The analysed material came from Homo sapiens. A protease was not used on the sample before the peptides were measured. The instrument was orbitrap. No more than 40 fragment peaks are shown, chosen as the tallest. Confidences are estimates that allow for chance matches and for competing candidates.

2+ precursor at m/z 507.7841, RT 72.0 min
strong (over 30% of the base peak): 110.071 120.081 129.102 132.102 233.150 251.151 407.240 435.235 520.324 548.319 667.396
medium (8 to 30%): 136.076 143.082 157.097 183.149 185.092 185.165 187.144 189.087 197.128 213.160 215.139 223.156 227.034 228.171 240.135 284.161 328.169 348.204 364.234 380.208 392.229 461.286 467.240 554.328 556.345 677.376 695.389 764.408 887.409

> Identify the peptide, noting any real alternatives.
  SPLHLFSTL (high, 99%)

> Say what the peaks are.
  110.071 imm H
  120.081 imm F
  132.102 y1
  157.097 a2
  185.092 b2
  189.087 int(ST)
  215.139 y2-H2O
  223.156 int(LH-CO)
  233.150 y2
  251.151 int(LH)
  348.204 int(PLH)
  364.234 int(LHL)
  407.240 a4
  435.235 b4
  461.286 int(PLHL)
  520.324 a5
  548.319 b5
  667.396 a6
  677.376 b6-H2O
  695.389 b6
  764.408 b7-H2O

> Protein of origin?
Protein mono-ADP-ribosyltransferase PARP8 (PARP8, Q8N3A8), residues 278 to 286.

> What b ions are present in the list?
b2, b4, b5 and b6.